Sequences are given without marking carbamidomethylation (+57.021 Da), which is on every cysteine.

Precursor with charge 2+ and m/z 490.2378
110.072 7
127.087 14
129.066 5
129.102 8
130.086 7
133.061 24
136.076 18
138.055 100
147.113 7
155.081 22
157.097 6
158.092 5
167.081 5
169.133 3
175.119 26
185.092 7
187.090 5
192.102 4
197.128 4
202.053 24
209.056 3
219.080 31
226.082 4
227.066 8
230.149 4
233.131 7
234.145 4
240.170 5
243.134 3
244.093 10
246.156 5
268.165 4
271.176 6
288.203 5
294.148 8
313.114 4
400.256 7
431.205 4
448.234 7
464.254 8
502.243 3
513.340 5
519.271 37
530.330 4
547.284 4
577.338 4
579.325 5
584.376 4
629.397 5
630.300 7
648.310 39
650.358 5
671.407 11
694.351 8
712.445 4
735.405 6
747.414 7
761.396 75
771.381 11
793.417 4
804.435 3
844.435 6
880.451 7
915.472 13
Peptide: AM(ox)LEACLR 99%
PTMs: oxidation on M2
Formula: C39H70N12O13S2
Error: -1.7 ppm
Explained intensity: 39%
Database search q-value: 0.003
Order taken from the database: A1-M2
Fragment matches:
110.072 7 ?
127.087 14 ?
129.066 5 ?
129.102 8 ?
130.086 7 ?
133.061 24 ?
136.076 18 ?
138.055 100 ?
147.113 7 ?
155.081 22 b2-CH4SO
157.097 6 ?
158.092 5 y1-NH3
167.081 5 ?
169.133 3 ?
175.119 26 y1
185.092 7 ?
187.090 5 ?
192.102 4 ?
197.128 4 ?
202.053 24 ?
209.056 3 ?
219.080 31 b2
226.082 4 ?
227.066 8 ?
230.149 4 ?
233.131 7 ?
234.145 4 ?
240.170 5 ?
243.134 3 ?
244.093 10 ?
246.156 5 ?
268.165 4 b3-CH4SO
271.176 6 y2-NH3
288.203 5 y2
294.148 8 ?
313.114 4 ?
400.256 7 ?
431.205 4 y3-NH3
448.234 7 y3
464.254 8 ?
502.243 3 y4-NH3
513.340 5 ?
519.271 37 y4
530.330 4 ?
547.284 4 ?
577.338 4 ?
579.325 5 ?
584.376 4 ?
629.397 5 ?
630.300 7 y5-H2O
648.310 39 y5
650.358 5 ?
671.407 11 ?
694.351 8 ?
712.445 4 ?
735.405 6 ?
747.414 7 ?
761.396 75 y6
771.381 11 ?
793.417 4 ?
804.435 3 ?
844.435 6 y7-CH4SO
880.451 7 ?
915.472 13 ?

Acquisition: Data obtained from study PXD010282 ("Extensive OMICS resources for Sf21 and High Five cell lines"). Organisms in this study: Spodoptera frugiperda and Trichoplusia ni. Recorded for this sample: strain: Sf21; material: cells; extract: tryptic peptides, high pH reversed-phase prefractionated; method: MaxQuant Andromeda peak list, HCD FTMS. Digestion enzyme: trypsin. Processing: isotope clusters collapsed and converted to charge 1; other peaks left as measured.